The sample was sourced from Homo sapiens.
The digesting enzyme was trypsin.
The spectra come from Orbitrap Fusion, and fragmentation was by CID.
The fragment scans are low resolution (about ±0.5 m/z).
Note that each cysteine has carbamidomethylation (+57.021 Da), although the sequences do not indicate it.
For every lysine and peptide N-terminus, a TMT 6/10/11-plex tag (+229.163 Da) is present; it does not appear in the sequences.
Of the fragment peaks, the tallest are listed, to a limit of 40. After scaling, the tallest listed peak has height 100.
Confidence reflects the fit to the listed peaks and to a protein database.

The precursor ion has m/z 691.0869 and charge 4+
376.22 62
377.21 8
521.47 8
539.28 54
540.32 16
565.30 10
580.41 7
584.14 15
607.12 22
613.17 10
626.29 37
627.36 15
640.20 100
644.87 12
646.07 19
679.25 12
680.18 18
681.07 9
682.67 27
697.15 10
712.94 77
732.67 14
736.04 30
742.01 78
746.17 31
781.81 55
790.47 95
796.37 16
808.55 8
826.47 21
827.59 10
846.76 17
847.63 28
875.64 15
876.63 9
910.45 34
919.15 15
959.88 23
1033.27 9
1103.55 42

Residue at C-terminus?
The residue is lysine (K).

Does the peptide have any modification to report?
No, there is none to report.

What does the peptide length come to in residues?
A total of 22 residues.

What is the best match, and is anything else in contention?
ASSHSTDLMEAMAMGSVEASYK
Confidence in the match: almost certain, 99%

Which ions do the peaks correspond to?
  376.22 y1
  377.21 y1 iso1
  539.28 y2
  540.32 y2 iso1
  580.41 b9++
  626.29 y3
  627.36 y3 iso1
  644.87 b10++
  697.15 y4
  746.17 b12++
  781.81 b13++
  808.55 y5-H2O
  826.47 y5
  827.59 y5 iso1
  846.76 b14++
  875.64 b15++
  919.15 b16++
  1033.27 b18++